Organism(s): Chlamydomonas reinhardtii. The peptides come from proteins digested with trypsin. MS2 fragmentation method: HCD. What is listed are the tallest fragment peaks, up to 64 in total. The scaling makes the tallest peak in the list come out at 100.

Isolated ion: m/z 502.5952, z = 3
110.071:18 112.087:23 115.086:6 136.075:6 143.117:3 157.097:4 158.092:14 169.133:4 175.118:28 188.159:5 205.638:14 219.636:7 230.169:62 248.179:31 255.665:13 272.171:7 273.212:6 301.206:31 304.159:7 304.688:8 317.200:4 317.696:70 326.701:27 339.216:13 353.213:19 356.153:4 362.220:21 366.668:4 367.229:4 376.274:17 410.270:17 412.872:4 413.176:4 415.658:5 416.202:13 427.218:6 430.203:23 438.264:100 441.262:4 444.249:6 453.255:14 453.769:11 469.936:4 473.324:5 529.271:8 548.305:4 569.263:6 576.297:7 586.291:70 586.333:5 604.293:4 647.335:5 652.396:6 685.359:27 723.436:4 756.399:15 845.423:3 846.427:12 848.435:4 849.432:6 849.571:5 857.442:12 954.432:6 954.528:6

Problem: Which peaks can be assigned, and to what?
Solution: 175.118 y1 +R, 304.159 y2 +E, 301.206 b1 +[TMT6plex]-A, 438.264 b2 +H, 219.636 b2^2, 652.396 b4 +IT, 326.701 b4^2, 723.436 b5 +A, 362.220 b5^2, 158.092 y1-17, 430.203 y4-98, 529.271 y5-98, 586.291 y6-98, 685.359 y7-98, 756.399 y8-98, 857.442 y9-98, 317.696 b4-18^2, 353.213 b5-18^2, 273.212 a1, 410.270 a2, 469.936 parent-98^3, 157.097 internal VG, 110.071 immonium H, 112.087 immonium R-17, 230.169 intact tag

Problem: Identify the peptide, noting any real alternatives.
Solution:
1. [TMT6plex]-AHITAVGVGS[Phospho]ER	0.99

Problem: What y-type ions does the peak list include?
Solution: y1 and y2.